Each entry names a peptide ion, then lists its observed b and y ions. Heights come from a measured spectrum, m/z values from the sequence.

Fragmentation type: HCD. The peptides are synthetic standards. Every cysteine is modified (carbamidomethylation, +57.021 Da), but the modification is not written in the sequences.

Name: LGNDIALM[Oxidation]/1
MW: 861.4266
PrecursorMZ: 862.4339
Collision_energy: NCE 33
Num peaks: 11
166.053 529 y_1
171.113 50 b_2
279.137 370 y_2
285.156 160 b_3
350.174 210 y_3
400.183 999 b_4
463.258 50 y_4
513.267 130 b_5
584.304 280 b_6
697.388 40 b_7
749.350 10 y_7

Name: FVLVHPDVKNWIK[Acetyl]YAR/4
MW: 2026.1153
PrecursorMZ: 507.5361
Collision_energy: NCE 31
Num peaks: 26
175.119 100 y_1
246.156 30 y_2
247.144 150 b_2
290.166 30 y_4^2+
409.219 180 y_3
477.930 110 y_11^3+
523.616 500 y_12^3+
556.639 20 y_13^3+
560.817 80 y_8^2+
579.325 689 y_4
594.333 280 y_14^3+
594.663 190 b_14^3+
610.351 190 y_9^2+
618.342 90 b_15^3+
627.356 130 y_15^3+
667.864 130 y_10^2+
668.364 30 b_11^2+
692.409 310 y_5
693.408 70 b_6
716.391 999 y_11^2+
784.920 160 y_12^2+
834.454 30 y_13^2+
878.488 220 y_6
992.531 220 y_7
1120.626 70 y_8
1219.695 20 y_9

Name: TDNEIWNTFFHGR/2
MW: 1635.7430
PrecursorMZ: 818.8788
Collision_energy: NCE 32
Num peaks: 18
175.119 140 y_1
217.082 100 b_2
232.140 210 y_2
331.125 130 b_3
369.199 210 y_3
460.167 360 b_4
516.268 180 y_4
532.757 20 y_8^2+
573.251 60 b_5
589.299 20 y_9^2+
663.336 140 y_5
759.331 50 b_6
764.384 200 y_6
878.427 430 y_7
1064.506 999 y_8
1177.590 240 y_9
1306.633 70 y_10
1420.676 40 y_11

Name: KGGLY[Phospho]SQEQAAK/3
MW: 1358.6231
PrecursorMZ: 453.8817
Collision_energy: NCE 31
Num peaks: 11
147.113 589 y_1
218.150 410 y_2
289.187 440 y_3
356.229 999 b_4
417.246 320 y_4
546.288 849 y_5
599.259 949 b_5
674.347 120 y_6
686.291 360 b_6
761.379 90 y_7
814.349 260 b_7

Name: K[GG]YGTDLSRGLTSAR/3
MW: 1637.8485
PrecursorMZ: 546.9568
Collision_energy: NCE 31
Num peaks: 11
175.119 20 y_1
406.208 40 b_2
424.241 20 y_8^2+
434.236 10 y_4
480.783 140 y_9^2+
538.296 40 y_10^2+
588.820 60 y_11^2+
604.341 20 y_6
617.331 999 y_12^2+
679.305 10 b_5
698.863 450 y_13^2+

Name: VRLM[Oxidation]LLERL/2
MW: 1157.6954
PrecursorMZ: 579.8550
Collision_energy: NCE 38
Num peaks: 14
132.102 333 y_1
256.177 833 b_2
288.203 999 y_2
369.261 166 b_3
417.246 416 y_3
514.308 666 b_8^2+
516.296 500 b_4
530.330 999 y_4
629.380 500 b_5
643.414 916 y_5
742.464 416 b_6
790.449 333 y_6
871.507 500 b_7
903.533 416 y_7